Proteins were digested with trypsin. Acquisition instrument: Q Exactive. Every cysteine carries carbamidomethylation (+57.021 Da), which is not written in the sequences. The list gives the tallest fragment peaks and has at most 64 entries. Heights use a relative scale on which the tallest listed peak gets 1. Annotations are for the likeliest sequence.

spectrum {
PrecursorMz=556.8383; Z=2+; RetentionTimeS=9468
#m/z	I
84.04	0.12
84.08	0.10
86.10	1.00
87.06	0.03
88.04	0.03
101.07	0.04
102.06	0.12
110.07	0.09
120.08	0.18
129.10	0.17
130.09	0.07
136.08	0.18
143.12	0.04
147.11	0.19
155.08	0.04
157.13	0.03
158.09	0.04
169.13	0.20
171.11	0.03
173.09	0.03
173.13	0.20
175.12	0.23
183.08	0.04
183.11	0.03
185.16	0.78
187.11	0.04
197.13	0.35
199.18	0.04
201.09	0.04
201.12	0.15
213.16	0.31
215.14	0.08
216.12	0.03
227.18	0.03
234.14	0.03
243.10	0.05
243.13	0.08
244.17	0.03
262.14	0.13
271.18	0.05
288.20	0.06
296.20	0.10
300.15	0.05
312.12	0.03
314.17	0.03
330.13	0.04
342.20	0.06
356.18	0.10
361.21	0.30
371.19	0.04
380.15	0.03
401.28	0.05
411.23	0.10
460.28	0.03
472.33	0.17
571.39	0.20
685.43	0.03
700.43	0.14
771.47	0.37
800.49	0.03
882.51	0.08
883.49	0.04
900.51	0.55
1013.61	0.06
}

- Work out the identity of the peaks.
  175.12 = y1, 288.20 = y2, 401.28 = y3, 472.33 = y4, 571.39 = y5, 700.43 = y6, 771.47 = y7, 900.51 = y8, 213.16 = b2, 342.20 = b3, 158.09 = y1-NH3, 271.18 = y2-NH3, 882.51 = y8-H2O, 883.49 = y8-NH3, 185.16 = a2, 143.12 = internal VA-CO, 171.11 = internal VA, 173.09 = internal EA-CO, 183.08 = internal EA-H2O, 199.18 = internal LL-CO, 201.09 = internal EA, 215.14 = internal LE-CO, 227.18 = internal LL, 243.13 = internal LE, 300.15 = internal AEV, 312.12 = internal EAE-H2O, 314.17 = internal LEA, 330.13 = internal EAE, 371.19 = internal AEVA, 84.04 = immonium E-H2O, 86.10 = immonium L/I, 102.06 = immonium E

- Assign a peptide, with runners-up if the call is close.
  VLEAEVALLR
Est. probability: 0.99